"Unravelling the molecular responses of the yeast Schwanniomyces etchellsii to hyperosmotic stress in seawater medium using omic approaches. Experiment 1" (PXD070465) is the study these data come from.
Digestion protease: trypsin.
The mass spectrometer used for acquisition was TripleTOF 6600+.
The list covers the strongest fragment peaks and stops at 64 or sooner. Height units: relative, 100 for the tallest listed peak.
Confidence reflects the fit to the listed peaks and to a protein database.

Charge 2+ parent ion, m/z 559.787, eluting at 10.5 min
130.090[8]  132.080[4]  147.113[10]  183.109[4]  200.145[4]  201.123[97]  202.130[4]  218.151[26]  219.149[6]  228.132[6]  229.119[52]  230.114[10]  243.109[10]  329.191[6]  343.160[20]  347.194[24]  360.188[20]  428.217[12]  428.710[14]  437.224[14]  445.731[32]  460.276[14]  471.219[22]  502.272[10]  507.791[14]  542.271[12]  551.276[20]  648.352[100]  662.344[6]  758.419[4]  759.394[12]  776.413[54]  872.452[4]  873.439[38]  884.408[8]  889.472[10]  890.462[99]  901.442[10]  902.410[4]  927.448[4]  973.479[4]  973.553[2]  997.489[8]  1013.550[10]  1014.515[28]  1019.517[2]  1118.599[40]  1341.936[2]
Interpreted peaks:
648.352	y6
890.462	y8
201.123	a2
776.413	y7
229.119	b2
873.439	y8-NH3
445.731	y8 2+
218.151	y2
347.194	y3
471.219	b4
551.276	parent-NH3 2+
343.160	b3
437.224	y8-NH3 2+
460.276	y4
759.394	y7-NH3
147.113	y1
243.109	int(NQ)
502.272	y9 2+
901.442	b8
884.408	b8-NH3
228.132	int(LN)
758.419	y7-H2O
872.452	y8-H2O
Ranked matches:
- DLNQSTLEAK [0.99]
Modifications: none | Chemical formula: C46H79N13O19 | Backbone bonds with an ion: 8 of 9 | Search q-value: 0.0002 | Neutral mass: 1117.559 Da | Residues the ladder does not order: S5-T6